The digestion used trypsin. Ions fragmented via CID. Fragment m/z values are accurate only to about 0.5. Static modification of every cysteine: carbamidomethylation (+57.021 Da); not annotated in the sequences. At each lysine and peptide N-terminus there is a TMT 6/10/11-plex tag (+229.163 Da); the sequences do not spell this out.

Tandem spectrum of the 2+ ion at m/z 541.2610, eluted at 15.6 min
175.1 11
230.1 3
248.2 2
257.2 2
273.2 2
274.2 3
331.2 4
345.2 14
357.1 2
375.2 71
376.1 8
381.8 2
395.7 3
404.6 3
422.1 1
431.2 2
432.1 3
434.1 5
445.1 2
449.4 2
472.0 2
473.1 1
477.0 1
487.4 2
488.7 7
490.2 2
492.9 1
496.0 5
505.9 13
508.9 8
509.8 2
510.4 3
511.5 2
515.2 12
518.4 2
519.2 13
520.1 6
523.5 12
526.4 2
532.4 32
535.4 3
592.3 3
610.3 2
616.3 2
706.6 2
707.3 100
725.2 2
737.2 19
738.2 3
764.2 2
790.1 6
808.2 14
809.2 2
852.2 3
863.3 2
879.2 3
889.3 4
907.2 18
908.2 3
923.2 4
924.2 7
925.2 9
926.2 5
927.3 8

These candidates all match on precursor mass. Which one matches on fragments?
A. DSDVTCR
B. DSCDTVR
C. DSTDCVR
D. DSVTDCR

It is B, DSCDTVR.

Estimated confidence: 99%
What each peak is:
| m/z | ion |
|---|---|
| 175.1 | y1 |
| 274.2 | y2 |
| 345.2 | b1 |
| 375.2 | y3 |
| 376.1 | y3 isotope |
| 432.1 | b2 |
| 532.4 | parent-H2O(2+) |
| 592.3 | b3 |
| 707.3 | b4 |
| 737.2 | y6 |
| 738.2 | y6 isotope |
| 808.2 | b5 |
| 809.2 | b5 isotope |